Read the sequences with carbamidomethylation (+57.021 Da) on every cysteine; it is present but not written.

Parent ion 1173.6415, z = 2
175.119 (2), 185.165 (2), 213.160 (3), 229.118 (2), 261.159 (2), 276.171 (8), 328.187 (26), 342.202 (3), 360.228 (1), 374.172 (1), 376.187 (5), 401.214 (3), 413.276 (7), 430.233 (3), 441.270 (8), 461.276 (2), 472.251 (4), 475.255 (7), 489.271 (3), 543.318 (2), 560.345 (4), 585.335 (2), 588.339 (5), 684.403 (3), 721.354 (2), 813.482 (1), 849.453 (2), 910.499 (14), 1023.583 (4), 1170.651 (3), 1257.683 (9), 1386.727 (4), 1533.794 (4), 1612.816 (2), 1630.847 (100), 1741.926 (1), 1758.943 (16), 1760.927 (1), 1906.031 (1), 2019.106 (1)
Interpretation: VLDLFKPFESFLPEVIAPER
Assignment confidence: confident
Modified residues: none | Formula: C113H172N24O30 | Calculated mass: 2345.2671 Da | Precursor error: +0.6 ppm | Share of listed intensity explained: 92% | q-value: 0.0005 | Source protein: Protein transport protein SEC61 (SEC61, P32915) | Residues: 6-25 | Protein's organism: Saccharomyces cerevisiae
Peak annotations:
175.119 2 y(1)
185.165 2 a(2)
213.160 3 b(2)
229.118 2 LD internal
261.159 2 LF internal
276.171 8 FK internal
328.187 26 b(3)
342.202 3 LDL internal
360.228 1 ?
374.172 1 PFE internal
376.187 5 DLF internal
401.214 3 y(3)
413.276 7 a(4)
430.233 3 ?
441.270 8 b(4)
461.276 2 ?
472.251 4 y(4)
475.255 7 ?
489.271 3 LDLF internal
543.318 2 ?
560.345 4 a(5)
585.335 2 y(5)
588.339 5 b(5)
684.403 3 y(6)
721.354 2 PFESFL internal
813.482 1 b(7)
849.453 2 ?
910.499 14 y(8)
1023.583 4 y(9)
1170.651 3 y(10)
1257.683 9 y(11)
1386.727 4 y(12)
1533.794 4 y(13)
1612.816 2 ?
1630.847 100 y(14)
1741.926 1 y(15)-NH3
1758.943 16 y(15)
1760.927 1 ?
1906.031 1 ?
2019.106 1 y(17)

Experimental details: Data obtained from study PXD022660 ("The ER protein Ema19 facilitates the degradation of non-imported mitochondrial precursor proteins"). Species listed for the study: Chlamydomonas reinhardtii and Saccharomyces cerevisiae. Recorded for this sample: material: cell lysate; medium: full medium with 2% glucose; extract: GFP-Trap co-immunoprecipitation, on-bead tryptic digest. Cleaved with trypsin. Which instrument? Q Exactive HF. These are deconvoluted peaks, so an ion of higher charge, the precursor included, can appear at its 1+ m/z.